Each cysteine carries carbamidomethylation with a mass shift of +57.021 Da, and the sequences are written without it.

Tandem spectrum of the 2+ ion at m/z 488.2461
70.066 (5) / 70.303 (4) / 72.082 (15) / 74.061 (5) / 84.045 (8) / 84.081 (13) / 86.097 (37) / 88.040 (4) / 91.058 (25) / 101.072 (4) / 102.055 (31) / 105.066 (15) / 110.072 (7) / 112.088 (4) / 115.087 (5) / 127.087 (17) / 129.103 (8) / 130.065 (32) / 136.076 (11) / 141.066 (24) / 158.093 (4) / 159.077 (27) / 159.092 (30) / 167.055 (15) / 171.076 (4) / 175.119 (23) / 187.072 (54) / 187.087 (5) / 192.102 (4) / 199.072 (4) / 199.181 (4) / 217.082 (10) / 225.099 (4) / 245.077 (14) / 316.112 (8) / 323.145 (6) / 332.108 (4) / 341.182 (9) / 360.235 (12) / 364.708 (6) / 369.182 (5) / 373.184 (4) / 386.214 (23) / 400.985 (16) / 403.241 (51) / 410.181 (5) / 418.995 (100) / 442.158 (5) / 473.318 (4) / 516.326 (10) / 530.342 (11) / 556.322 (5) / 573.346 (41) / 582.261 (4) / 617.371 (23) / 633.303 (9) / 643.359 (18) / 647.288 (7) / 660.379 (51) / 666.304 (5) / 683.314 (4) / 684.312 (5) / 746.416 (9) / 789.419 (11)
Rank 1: ADESGIGK[Carbamyl]R
Probability correct: 90%
Molecular formula: C38H66N14O16; Precursor mass error: -0.5 ppm; Backbone bonds with an ion: 6 of 8; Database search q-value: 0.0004; Source protein: Beta-ketodecanoyl-[acyl-carrier-protein] synthase (PA3286, Q9HYV7); Residues: 224-232; Neutral mass: 974.478 Da; Stretches of unproven order: A1-D2, G7-K8
Identified fragments: 84.05 = imm. E-H2O, 86.10 = imm. L/I, 88.04 = imm. D, 102.06 = imm. E, 112.09 = imm. R-NH3, 158.09 = y1-NH3, 159.08 = a2, 175.12 = y1, 187.07 = b2, 316.11 = b3, 332.11 = internal-DES, 386.21 = y3-NH3, 403.24 = y3, 442.16 = b5-H2O, 516.33 = y4, 556.32 = y5-NH3, 573.35 = y5, 643.36 = y6-NH3, 660.38 = y6, 789.42 = y7

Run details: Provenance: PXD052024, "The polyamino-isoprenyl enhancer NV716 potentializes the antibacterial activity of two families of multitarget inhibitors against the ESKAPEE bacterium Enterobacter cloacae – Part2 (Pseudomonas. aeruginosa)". Organism(s): Pseudomonas aeruginosa BWHPSA046. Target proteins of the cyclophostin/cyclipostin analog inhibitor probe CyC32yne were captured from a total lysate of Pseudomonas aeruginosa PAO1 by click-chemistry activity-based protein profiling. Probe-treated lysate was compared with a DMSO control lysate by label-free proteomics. Experimental condition: strain: PAO1; material: total cell lysate; extract: streptavidin enrichment of desthiobiotin-clicked proteins. Enzyme used for proteolysis: trypsin. These spectra were measured on Q Exactive Plus. Fragments with a clear isotope pattern were recalculated as singly charged ions.